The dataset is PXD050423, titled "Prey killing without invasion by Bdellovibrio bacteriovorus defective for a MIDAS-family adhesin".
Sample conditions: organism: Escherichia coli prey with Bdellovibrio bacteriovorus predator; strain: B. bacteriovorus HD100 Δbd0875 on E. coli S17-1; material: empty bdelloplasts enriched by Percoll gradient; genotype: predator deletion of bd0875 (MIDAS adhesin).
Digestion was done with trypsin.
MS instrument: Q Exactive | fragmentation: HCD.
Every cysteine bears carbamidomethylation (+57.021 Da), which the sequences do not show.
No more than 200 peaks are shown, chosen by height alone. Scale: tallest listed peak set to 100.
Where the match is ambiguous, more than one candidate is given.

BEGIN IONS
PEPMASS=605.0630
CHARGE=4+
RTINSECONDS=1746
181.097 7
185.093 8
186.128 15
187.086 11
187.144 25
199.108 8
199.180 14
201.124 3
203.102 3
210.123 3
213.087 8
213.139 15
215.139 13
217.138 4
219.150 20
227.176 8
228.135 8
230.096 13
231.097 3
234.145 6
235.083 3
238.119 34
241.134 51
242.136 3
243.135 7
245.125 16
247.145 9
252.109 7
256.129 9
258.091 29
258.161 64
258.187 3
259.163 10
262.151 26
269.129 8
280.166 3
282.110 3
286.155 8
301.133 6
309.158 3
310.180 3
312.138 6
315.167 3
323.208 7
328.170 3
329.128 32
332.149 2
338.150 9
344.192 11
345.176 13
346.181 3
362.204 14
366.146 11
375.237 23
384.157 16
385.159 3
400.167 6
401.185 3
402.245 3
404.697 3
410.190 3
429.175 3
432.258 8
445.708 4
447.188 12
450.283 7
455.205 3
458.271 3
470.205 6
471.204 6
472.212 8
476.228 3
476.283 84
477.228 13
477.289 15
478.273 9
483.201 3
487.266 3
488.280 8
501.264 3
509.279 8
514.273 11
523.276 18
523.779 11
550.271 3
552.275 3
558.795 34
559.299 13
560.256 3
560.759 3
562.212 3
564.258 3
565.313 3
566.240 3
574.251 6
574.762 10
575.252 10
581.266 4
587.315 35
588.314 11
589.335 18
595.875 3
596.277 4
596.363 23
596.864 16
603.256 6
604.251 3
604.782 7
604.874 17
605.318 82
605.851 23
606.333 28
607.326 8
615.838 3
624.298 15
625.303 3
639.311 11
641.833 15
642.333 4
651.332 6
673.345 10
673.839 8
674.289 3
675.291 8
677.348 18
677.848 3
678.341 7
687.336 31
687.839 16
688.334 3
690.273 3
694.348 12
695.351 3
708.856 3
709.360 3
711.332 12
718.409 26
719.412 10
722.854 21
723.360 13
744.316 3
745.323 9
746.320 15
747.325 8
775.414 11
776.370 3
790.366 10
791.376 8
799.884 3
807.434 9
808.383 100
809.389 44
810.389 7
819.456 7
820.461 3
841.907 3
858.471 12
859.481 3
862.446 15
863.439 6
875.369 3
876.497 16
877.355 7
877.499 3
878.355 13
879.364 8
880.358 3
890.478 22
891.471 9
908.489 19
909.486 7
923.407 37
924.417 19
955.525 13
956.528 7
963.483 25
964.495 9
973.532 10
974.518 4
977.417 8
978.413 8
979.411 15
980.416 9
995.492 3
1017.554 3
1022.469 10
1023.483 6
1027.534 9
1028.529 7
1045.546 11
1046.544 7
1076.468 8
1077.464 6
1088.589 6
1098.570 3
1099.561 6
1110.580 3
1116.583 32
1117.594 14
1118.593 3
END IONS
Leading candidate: LLNHSELTHAPCAPGTLETLSR
Estimated confidence: near certain
PTMs: only the fixed ones
Calculated monoisotopic mass: 2416.2169 Da
Mass error: +2.5 ppm
Intensity explained: 36%
Backbone bonds with an ion: 16 of 21
Stretches of unproven order: N3-H4, P14-G15, L17-E18, S21-R22
Peak annotations: a2 at 199.180; b2 at 227.176; int PGT-18 at 238.119; y2-17 at 245.125; int PGT at 256.129; y2 at 262.151; b3-18 at 323.208; int APC at 329.128; y3 at 375.237; int APCA at 400.167; a4 at 450.283; y4-18 at 458.271; y4 at 476.283; y4 M+1 at 477.289; b4 at 478.273; int PCAPG at 483.201; y9(2+) at 487.266; b9-18(2+) at 514.273; b9(2+) at 523.276; b9(2+) M+1 at 523.779; b10(2+) at 558.795; b10(2+) M+1 at 559.299; b5 at 565.313; y5-18 at 587.315; y5-18 M+1 at 588.314; b11(2+) at 607.326; y12(2+) at 651.332; b12(2+) at 687.336; b12(2+) M+1 at 687.839; b6 at 694.348; b6 M+1 at 695.351; y6 at 718.409; y6 M+1 at 719.412; b13(2+) at 722.854; b13(2+) M+1 at 723.360; b15(2+) at 799.884; b7 at 807.434; y7 at 819.456; y7 M+1 at 820.461; b16-17(2+) at 841.907; y8-18 at 858.471; y8-18 M+1 at 859.481; y16(2+) at 862.446; b8-18 at 890.478; b8 at 908.489; b8 M+1 at 909.486; y9-18 at 955.525; y9-18 M+1 at 956.528; y9 at 973.532; a9 at 1017.554; b9-18 at 1027.534; b9-18 M+1 at 1028.529; b9 at 1045.546; b9 M+1 at 1046.544; a10 at 1088.589; b10-18 at 1098.570; b10-17 at 1099.561; b10 at 1116.583; b10 M+1 at 1117.594; b10 M+2 at 1118.593